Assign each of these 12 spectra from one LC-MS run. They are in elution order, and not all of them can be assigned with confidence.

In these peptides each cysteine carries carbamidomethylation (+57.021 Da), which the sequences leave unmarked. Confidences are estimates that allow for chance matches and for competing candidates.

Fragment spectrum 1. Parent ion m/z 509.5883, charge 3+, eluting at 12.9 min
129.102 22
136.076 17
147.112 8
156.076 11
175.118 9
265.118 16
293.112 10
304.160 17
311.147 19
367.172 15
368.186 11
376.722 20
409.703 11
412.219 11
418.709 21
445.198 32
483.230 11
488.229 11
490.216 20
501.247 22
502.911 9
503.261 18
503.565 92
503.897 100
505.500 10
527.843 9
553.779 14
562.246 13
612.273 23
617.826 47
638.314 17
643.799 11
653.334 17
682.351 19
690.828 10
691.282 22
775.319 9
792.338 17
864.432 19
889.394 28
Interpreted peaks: 147.112 -> y_1; 376.722 -> y_6(2+); 553.779 -> y_9(2+); 617.826 -> y_10(2+); 412.219 -> y_10(3+); 682.351 -> y_11(2+); 293.112 -> b_2; 775.319 -> b_6; 690.828 -> b_11(2+); 129.102 -> y_1-H2O; 265.118 -> a_2; 136.076 -> Y immonium
Best match: YEKCGHHNLQLK
Confidence: 0.90
Theoretical neutral mass: 1525.7460 Da; Explained intensity: 25%

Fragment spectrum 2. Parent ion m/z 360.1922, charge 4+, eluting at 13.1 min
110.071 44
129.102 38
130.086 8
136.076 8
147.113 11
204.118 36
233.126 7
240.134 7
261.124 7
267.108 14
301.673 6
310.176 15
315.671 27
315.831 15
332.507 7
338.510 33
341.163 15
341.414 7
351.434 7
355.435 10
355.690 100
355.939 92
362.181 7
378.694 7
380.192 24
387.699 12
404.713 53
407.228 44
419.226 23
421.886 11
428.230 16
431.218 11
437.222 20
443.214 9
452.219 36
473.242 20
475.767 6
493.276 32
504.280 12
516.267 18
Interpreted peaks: 147.113 -> y_1; 310.176 -> y_2; 407.228 -> y_3; 204.118 -> y_3(2+); 404.713 -> y_7(2+); 473.242 -> y_8(2+); 315.831 -> y_8(3+); 267.108 -> b_2; 380.192 -> b_3; 493.276 -> b_4; 315.671 -> b_5(2+); 387.699 -> b_7(2+); 452.219 -> b_8(2+); 516.267 -> b_9(2+); 431.218 -> b_11(3+); 129.102 -> y_1-H2O; 130.086 -> y_1-NH3; 362.181 -> b_3-H2O; 378.694 -> b_7-H2O(2+); 443.214 -> b_8-H2O(2+); 355.690 -> parent-H2O(4+); 355.939 -> parent-NH3(4+); 233.126 -> internal-PY-CO; 261.124 -> internal-PY; 110.071 -> H immonium; 136.076 -> Y immonium
Best match: HEIIHSGEKPYK
Confidence: 0.99
Theoretical neutral mass: 1436.7412 Da; Explained intensity: 79%

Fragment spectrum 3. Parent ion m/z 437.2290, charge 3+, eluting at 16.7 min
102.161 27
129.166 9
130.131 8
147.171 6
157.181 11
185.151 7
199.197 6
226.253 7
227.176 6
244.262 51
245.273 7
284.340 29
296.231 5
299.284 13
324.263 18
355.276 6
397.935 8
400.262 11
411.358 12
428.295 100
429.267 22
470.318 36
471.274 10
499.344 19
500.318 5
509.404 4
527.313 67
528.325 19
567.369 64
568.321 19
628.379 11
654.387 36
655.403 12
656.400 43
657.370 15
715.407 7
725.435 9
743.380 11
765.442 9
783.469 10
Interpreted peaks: 743.380 -> b_7
Best match: RAAEVESPPEPK
Confidence: 0.60
Lower-ranked matches: another sequence or form, 0.40

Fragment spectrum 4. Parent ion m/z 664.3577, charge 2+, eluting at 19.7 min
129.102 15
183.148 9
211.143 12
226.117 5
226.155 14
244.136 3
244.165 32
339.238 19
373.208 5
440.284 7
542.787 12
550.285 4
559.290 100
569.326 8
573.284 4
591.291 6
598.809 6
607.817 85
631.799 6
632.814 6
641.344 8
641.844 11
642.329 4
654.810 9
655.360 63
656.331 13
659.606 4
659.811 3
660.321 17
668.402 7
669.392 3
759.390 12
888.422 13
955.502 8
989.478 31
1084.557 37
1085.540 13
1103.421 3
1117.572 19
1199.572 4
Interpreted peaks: 244.165 -> y_2; 373.208 -> y_3; 573.284 -> y_5; 660.321 -> y_6; 759.390 -> y_7; 888.422 -> y_8; 989.478 -> y_9; 1117.572 -> y_10; 559.290 -> y_10(2+); 607.817 -> y_11(2+); 211.143 -> b_2; 339.238 -> b_3; 440.284 -> b_4; 569.326 -> b_5; 668.402 -> b_6; 955.502 -> b_9; 1084.557 -> b_10; 542.787 -> b_10(2+); 129.102 -> y_1-H2O; 226.155 -> y_2-H2O; 550.285 -> y_10-H2O(2+); 598.809 -> y_11-H2O(2+); 183.148 -> a_2; 655.360 -> parent-H2O(2+)
Best match: LPKTEVSAEEPK
Confidence: 0.99
Theoretical neutral mass: 1326.7031 Da; Explained intensity: 84%

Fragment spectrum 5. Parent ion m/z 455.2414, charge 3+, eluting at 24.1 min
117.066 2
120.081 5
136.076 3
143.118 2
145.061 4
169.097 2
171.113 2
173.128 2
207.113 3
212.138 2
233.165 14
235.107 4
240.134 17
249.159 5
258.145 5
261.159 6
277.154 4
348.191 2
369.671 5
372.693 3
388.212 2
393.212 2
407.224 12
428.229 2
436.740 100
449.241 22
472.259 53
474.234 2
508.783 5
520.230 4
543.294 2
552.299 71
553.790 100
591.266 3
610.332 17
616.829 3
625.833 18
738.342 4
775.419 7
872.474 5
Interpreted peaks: 775.419 -> y_6; 388.212 -> y_6(2+); 872.474 -> y_7; 436.740 -> y_7(2+); 472.259 -> y_8(2+); 553.790 -> y_9(2+); 610.332 -> y_10(2+); 407.224 -> y_10(3+); 145.061 -> b_2; 258.145 -> b_3; 277.154 -> y_2-NH3; 428.229 -> y_7-NH3(2+); 240.134 -> b_3-H2O; 474.234 -> b_5-H2O; 117.066 -> a_2; 449.241 -> parent-H2O(3+); 169.097 -> internal-AP; 207.113 -> internal-YA-CO; 235.107 -> internal-YA; 348.191 -> internal-IYA; 120.081 -> F immonium; 136.076 -> Y immonium
Best match: GSIYAPPNNRFK
Confidence: 0.90
Theoretical neutral mass: 1362.7044 Da; Explained intensity: 71%

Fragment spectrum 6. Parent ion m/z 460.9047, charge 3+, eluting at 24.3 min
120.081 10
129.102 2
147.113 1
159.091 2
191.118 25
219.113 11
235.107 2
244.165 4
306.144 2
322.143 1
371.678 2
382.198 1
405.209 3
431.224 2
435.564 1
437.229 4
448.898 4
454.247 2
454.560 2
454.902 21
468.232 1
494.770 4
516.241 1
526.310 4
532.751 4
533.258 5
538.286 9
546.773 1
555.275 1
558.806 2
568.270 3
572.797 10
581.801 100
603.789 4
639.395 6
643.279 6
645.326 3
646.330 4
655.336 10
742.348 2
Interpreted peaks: 147.113 -> y_1; 494.770 -> y_8(2+); 538.286 -> y_9(2+); 581.801 -> y_10(2+); 655.336 -> y_11(2+); 437.229 -> y_11(3+); 219.113 -> b_2; 306.144 -> b_3; 129.102 -> y_1-H2O; 572.797 -> y_10-H2O(2+); 646.330 -> y_11-H2O(2+); 191.118 -> a_2; 454.902 -> parent-H2O(3+); 235.107 -> internal-FS; 555.275 -> internal-FNRH; 120.081 -> F immonium
Best match: AFSSLSSFNRHK
Confidence: 0.90
Theoretical neutral mass: 1379.6946 Da; Explained intensity: 76%

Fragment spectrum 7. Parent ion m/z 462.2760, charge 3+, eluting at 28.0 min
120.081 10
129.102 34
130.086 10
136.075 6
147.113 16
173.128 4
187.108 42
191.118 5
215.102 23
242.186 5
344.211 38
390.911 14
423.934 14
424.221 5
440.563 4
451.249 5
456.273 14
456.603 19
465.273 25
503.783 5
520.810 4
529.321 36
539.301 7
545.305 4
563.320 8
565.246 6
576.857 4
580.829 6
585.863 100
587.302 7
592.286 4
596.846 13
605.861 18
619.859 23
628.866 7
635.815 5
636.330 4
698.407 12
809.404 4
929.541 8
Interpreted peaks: 147.113 -> y_1; 344.211 -> y_6(2+); 929.541 -> y_8; 465.273 -> y_8(2+); 529.321 -> y_9(2+); 585.863 -> y_10(2+); 390.911 -> y_10(3+); 423.934 -> y_11(3+); 215.102 -> b_2; 698.407 -> b_6; 563.320 -> b_10(2+); 619.859 -> b_11(2+); 129.102 -> y_1-H2O; 130.086 -> y_1-NH3; 242.186 -> y_2-H2O; 520.810 -> y_9-NH3(2+); 576.857 -> y_10-H2O(2+); 187.108 -> a_2; 456.603 -> parent-NH3(3+)
Best match: DVLKLESRPSIK
Confidence: 0.99
Theoretical neutral mass: 1383.8086 Da; Explained intensity: 75%

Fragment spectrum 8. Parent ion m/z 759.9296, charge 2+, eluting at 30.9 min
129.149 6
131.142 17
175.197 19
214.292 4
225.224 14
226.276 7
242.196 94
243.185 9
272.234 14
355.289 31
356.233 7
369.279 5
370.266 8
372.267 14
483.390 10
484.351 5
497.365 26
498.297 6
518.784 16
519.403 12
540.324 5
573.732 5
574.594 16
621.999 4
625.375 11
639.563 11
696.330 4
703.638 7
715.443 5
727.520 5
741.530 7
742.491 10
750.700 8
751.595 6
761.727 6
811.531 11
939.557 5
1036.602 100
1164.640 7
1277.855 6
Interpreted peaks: 625.375 -> y_5; 518.784 -> y_8(2+); 1164.640 -> y_9
Best match: LQLQPQWQPKPR
Confidence: 0.90
Theoretical neutral mass: 1517.8467 Da; Explained intensity: 6%

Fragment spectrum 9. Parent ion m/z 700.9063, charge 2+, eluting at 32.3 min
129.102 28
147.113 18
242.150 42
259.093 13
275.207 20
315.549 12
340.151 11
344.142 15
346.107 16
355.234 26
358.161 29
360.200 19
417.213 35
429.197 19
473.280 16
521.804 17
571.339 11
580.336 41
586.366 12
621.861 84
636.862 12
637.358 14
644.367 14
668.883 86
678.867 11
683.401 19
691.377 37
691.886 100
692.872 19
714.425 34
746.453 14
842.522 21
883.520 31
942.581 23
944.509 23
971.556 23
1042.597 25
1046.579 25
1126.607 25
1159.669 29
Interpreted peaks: 147.113 -> y_1; 275.207 -> y_2; 746.453 -> y_7; 883.520 -> y_8; 1046.579 -> y_9; 1159.669 -> y_10; 580.336 -> y_10(2+); 644.367 -> y_11(2+); 242.150 -> b_2; 355.234 -> b_3; 1126.607 -> b_10; 129.102 -> y_1-H2O
Best match: LQLYHMALGVKK
Confidence: 0.99
Theoretical neutral mass: 1399.8010 Da; Explained intensity: 29%

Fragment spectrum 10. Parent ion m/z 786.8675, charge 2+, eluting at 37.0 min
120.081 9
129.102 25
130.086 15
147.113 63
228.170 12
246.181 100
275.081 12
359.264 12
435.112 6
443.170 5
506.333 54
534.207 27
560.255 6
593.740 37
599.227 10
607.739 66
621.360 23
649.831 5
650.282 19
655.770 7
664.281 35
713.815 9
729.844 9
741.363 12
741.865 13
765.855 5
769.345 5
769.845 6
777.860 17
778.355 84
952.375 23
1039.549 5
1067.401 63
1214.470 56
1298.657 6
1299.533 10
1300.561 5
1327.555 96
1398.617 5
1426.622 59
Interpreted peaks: 147.113 -> y_1; 246.181 -> y_2; 359.264 -> y_3; 506.333 -> y_4; 621.360 -> y_5; 1039.549 -> y_8; 1298.657 -> y_10; 649.831 -> y_10(2+); 729.844 -> y_11(2+); 275.081 -> b_2; 435.112 -> b_3; 952.375 -> b_7; 1067.401 -> b_8; 534.207 -> b_8(2+); 1214.470 -> b_9; 607.739 -> b_9(2+); 1327.555 -> b_10; 664.281 -> b_10(2+); 1426.622 -> b_11; 713.815 -> b_11(2+); 129.102 -> y_1-H2O; 130.086 -> y_1-NH3; 228.170 -> y_2-H2O; 599.227 -> b_9-NH3(2+); 655.770 -> b_10-NH3(2+); 777.860 -> parent-H2O(2+); 778.355 -> parent-NH3(2+); 120.081 -> F immonium
Best match: NCCVFRDDFIVK
Confidence: 0.98
Theoretical neutral mass: 1571.7225 Da; Explained intensity: 88%

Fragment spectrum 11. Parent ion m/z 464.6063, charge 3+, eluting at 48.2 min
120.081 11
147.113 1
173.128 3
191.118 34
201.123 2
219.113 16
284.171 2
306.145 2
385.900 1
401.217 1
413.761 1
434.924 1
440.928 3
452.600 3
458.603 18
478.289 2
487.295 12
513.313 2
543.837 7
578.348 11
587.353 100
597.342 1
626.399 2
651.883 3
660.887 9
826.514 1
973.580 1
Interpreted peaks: 147.113 -> y_1; 284.171 -> y_2; 513.313 -> y_4; 626.399 -> y_5; 826.514 -> y_7; 413.761 -> y_7(2+); 973.580 -> y_8; 487.295 -> y_8(2+); 543.837 -> y_9(2+); 587.353 -> y_10(2+); 660.887 -> y_11(2+); 440.928 -> y_11(3+); 219.113 -> b_2; 306.145 -> b_3; 478.289 -> y_8-H2O(2+); 578.348 -> y_10-H2O(2+); 651.883 -> y_11-H2O(2+); 401.217 -> b_4-H2O; 191.118 -> a_2; 458.603 -> parent-H2O(3+); 173.128 -> internal-SI-CO; 201.123 -> internal-SI; 120.081 -> F immonium
Best match: AFSIFSILTKHK
Confidence: 0.99
Theoretical neutral mass: 1390.7973 Da; Explained intensity: 97%

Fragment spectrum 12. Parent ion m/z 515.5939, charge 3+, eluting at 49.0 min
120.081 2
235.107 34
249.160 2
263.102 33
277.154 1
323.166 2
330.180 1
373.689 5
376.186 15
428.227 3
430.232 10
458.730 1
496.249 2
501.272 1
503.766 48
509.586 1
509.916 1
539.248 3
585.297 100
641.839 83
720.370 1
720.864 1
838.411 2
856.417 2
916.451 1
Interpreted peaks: 323.166 -> y_5(2+); 373.689 -> y_6(2+); 430.232 -> y_7(2+); 503.766 -> y_8(2+); 585.297 -> y_9(2+); 641.839 -> y_10(2+); 428.227 -> y_10(3+); 263.102 -> b_2; 376.186 -> b_3; 539.248 -> b_4; 235.107 -> a_2; 509.586 -> parent-H2O(3+); 509.916 -> parent-NH3(3+); 249.160 -> internal-LY-CO; 277.154 -> internal-LY; 120.081 -> F immonium
Best match: DFLYFLTPCGRR
Confidence: 0.99
Theoretical neutral mass: 1543.7606 Da; Explained intensity: 96%

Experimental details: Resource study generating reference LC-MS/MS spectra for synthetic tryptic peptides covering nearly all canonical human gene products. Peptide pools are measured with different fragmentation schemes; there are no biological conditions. How were the ions fragmented? By HCD. The peptides are synthetic standards.